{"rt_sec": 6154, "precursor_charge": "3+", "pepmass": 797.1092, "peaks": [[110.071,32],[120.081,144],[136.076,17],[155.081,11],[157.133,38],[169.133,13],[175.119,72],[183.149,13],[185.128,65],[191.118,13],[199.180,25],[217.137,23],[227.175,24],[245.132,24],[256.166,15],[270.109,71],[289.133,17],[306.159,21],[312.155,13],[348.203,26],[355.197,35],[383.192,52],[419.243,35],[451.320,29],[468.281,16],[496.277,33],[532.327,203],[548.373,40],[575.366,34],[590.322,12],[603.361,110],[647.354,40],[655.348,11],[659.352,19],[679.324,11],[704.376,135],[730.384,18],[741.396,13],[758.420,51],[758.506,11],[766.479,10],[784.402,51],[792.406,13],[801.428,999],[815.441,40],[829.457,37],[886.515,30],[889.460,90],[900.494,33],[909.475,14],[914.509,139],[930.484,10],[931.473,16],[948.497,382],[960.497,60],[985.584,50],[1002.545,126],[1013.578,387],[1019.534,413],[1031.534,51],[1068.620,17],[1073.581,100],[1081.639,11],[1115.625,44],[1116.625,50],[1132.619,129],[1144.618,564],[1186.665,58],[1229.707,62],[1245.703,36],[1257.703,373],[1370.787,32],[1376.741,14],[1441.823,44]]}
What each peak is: 801.428 is y7, 1144.618 is b11, 1019.534 is y9, 1013.578 is b10, 948.497 is y8, 1257.703 is b12, 532.327 is y4, 120.081 is Imm-F, 914.509 is b9, 704.376 is y6, 1132.619 is y10, 603.361 is b6, 175.119 is y1, 270.109 is internal-PGD, 185.128 is b2, 1229.707 is a12, 383.192 is internal-PGDI, 784.402 is y7-17, 1116.625 is a11, 985.584 is a10, 1441.823 is b14, 647.354 is y5, 815.441 is b8, 157.133 is a2, 1245.703 is y11, 419.243 is y3, 575.366 is a6, 496.277 is internal-PGDIL, 1370.787 is b13, 110.071 is Imm-H, 886.515 is a9, 348.203 is internal-PIH, 199.180 is internal-LI-28, 245.132 is internal-ML, 227.175 is internal-LI, 217.137 is internal-ML-28, 306.159 is y2, 659.352 is internal-PIHPDV, 289.133 is y2-17, 931.473 is y8-17, 256.166 is b3, 1376.741 is y12, 312.155 is internal-PDV, 155.081 is internal-PG, 655.348 is internal-PDVVML, 930.484 is y8-18
Shortlist:
  LAAPIHPDVVMLIAFPGDILMR [99%]
Mass error: -0.2 ppm
Share of listed intensity explained: 84%
Bonds covered: 17 of 21
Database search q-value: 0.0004

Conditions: Sample species: Rattus norvegicus. Sample conditions: material: hippocampus; time: young adult (8 weeks old at start); tmt mix: ethanol gavage and water gavage rats; fraction: 15. The protein sample was treated with trypsin for digestion. The peptides were measured on Q Exactive HF.